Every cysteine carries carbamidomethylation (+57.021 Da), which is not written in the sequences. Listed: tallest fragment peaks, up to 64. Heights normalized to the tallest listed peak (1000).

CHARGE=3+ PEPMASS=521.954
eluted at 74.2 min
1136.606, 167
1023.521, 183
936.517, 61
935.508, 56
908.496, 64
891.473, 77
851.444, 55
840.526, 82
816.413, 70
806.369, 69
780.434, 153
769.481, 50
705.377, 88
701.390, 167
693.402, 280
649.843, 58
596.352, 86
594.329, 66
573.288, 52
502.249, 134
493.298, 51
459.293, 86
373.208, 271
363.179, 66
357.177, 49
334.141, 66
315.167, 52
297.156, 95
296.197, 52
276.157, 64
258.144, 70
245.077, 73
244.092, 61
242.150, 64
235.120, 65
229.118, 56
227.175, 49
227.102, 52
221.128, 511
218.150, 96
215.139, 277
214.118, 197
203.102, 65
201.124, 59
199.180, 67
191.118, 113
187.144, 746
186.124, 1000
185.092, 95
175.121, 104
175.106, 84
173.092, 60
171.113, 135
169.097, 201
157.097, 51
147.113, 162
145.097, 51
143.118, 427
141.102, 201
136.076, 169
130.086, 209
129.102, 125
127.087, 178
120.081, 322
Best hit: NVTILDQSPHQLAK (confidence 0.98)
Modifications: none
Chemical formula: C68H114N20O22
Matched intensity: 35%
Cleavages seen: 11 of 13
Residues whose order the peaks leave open: N1-V2, Q11-L12
Peak identities:
  129.102 y1-H2O
  130.086 y1-NH3
  147.113 y1
  186.124 a2
  201.124 y2-NH3
  214.118 b2
  218.150 y2
  297.156 b3-H2O
  315.167 b3
  357.177 internal-LDQ
  363.179 internal-PHQ
  459.293 y4
  596.352 y5
  693.402 y6
  780.434 y7
  891.473 y8-NH3
  908.496 y8
  1023.521 y9
  1136.606 y10

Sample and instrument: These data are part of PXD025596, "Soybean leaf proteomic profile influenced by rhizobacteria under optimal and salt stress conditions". organism=Glycine max. The sample: material: leaf; setting: growth chamber, vermiculite; time: 28 days after planting. Digestion of the proteins employed trypsin. Data acquired on Q Exactive HF.